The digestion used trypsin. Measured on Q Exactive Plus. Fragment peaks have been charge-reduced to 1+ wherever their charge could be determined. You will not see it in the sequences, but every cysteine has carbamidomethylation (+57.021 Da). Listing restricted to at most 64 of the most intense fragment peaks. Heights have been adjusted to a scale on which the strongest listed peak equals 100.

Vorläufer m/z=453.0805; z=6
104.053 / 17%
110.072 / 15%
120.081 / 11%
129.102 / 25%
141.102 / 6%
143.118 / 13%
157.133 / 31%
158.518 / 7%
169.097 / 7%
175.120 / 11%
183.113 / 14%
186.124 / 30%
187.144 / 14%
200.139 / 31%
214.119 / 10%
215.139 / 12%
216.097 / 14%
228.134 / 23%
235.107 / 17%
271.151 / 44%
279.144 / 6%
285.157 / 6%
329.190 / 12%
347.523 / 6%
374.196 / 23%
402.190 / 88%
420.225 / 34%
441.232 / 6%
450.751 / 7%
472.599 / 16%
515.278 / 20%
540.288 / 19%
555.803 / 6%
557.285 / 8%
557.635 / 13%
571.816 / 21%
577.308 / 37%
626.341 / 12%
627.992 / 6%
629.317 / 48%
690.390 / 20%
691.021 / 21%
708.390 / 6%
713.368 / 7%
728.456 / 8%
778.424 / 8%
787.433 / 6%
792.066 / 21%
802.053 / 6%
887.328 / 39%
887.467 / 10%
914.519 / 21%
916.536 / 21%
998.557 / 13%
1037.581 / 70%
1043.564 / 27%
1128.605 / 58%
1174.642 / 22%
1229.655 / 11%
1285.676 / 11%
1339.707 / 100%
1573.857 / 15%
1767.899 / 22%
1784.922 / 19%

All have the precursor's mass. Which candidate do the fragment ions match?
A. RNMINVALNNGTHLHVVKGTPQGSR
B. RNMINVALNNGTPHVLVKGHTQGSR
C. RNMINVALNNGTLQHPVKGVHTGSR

Choice C (RNMINVALNNGTLQHPVKGVHTGSR).

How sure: almost certain
Fragment assignments:
ion	m/z
imm M	104.053
imm H	110.072
y1	175.120
b2	271.151
y5^2	279.144
internal NVA	285.157
a3	374.196
b3	402.190
y4	420.225
y13^3	472.599
b4	515.278
y5	557.285
b5	629.317
y13^2	708.390
y7	713.368
y15-H2O^2	778.424
y15^2	787.433
b16^2	887.467
y10	1037.581
y11	1174.642
y12-NH3	1285.676
y15	1573.857
y17-NH3	1784.922